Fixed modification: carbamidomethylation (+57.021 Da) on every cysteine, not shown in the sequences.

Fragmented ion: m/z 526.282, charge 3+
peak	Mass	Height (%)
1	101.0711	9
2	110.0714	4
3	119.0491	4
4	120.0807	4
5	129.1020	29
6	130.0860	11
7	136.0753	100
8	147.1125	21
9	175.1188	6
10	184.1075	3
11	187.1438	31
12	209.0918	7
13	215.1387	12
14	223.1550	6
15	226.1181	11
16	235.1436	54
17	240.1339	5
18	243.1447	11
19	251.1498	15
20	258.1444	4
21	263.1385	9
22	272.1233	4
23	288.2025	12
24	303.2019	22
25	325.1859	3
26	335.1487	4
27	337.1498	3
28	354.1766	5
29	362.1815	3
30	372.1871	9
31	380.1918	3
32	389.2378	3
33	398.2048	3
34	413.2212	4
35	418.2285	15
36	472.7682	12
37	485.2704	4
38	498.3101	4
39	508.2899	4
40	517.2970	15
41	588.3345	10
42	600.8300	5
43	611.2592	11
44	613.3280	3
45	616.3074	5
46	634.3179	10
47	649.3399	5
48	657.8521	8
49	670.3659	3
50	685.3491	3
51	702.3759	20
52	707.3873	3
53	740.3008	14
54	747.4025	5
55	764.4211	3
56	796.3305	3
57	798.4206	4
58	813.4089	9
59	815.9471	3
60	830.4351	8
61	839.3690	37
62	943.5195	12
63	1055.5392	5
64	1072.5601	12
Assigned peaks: 101.0711 imm(Q); 129.1020 y1-18; 130.0860 y1-17; 136.0753 imm(Y); 147.1125 y1; 235.1436 a2; 240.1339 int(KE-18); 243.1447 int(NK); 258.1444 int(KE); 263.1385 b2; 272.1233 int(VN[Deamidated]G); 303.2019 y3; 354.1766 int(NKE-18); 372.1871 int(NKE); 418.2285 y4; 485.2704 int(NKEI); 517.2970 y5; 588.3345 y6; 600.8300 y11^2+; 616.3074 b5-18; 634.3179 b5; 649.3399 y12-17^2+; 657.8521 y12^2+; 685.3491 y7-17; 702.3759 y7; 707.3873 y13^2+; 747.4025 b6; 813.4089 y8-17; 830.4351 y8; 943.5195 y9; 1055.5392 y10-17; 1072.5601 y10
Putative peptide: YVNKEIQNAVN[Deamidated]GVK
ID confidence: confident
Modified residues: deamidation on N11; Formula: C69H113N19O23; Calculated mass: 1575.8257 Da; Matched intensity: 65%; Backbone bonds with an ion: 12 of 13; Residues whose order the peaks leave open: G12-V13

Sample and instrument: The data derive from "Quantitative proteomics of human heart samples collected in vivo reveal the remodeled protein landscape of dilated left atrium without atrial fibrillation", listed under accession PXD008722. The sample was obtained from Homo sapiens. The sample: material: right atrium biopsy; clinical group: mitral valve regurgitation; fraction: 11. Proteins were subjected to digestion with trypsin. These are HCD spectra acquired on Q Exactive.